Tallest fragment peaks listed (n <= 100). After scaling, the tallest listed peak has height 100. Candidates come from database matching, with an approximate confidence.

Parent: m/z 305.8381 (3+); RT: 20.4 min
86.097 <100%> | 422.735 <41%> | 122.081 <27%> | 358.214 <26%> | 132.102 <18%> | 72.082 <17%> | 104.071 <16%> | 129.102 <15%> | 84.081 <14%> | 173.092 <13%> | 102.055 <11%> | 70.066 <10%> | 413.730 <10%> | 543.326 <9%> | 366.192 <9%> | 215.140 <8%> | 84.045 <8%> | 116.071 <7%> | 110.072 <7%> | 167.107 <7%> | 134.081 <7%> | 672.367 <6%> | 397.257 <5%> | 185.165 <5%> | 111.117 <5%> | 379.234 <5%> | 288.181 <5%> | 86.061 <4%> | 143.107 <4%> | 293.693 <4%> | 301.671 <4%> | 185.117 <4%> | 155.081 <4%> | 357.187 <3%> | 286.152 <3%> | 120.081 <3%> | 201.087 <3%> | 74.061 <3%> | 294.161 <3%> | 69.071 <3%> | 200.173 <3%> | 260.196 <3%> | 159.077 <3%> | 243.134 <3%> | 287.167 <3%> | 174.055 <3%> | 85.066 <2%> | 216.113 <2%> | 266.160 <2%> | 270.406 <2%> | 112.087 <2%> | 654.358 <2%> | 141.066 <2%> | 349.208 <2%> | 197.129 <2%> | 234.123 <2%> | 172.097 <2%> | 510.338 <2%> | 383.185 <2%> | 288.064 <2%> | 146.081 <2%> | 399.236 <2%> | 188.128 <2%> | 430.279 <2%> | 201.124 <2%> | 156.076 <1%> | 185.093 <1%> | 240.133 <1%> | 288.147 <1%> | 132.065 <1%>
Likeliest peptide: AEERARAL (confidence 85%)
Mods: none; Monoisotopic mass: 914.4934 Da; Error: -1.0 ppm; Explained intensity: 48%; Measured neutral mass: 914.492 Da; Order not shown by the fragments: A5-R6
Assigned peaks:
mz,ion
132.102,y1
430.279,y4
293.693,y5^2
358.214,y6^2
422.735,y7^2
201.087,b2
357.187,b6^2
349.208,y6-H2O^2
413.730,y7-H2O^2
173.092,a2
286.152,int(ER)
84.045,immonium E-H2O
86.097,immonium L/I
102.055,immonium E
112.087,immonium R-NH3

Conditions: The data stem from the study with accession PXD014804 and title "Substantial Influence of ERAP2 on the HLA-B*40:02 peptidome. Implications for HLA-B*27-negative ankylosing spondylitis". Origin (species): Homo sapiens. Sample conditions: strain: HMy2.C1R transfected with HLA-B*40:02; material: B lymphoblastoid cells; extract: HLA class I-bound peptides (W6/32 immunoaffinity, acid elution). Proteolytic digestion was not part of the sample preparation. Acquired on Q Exactive with HCD.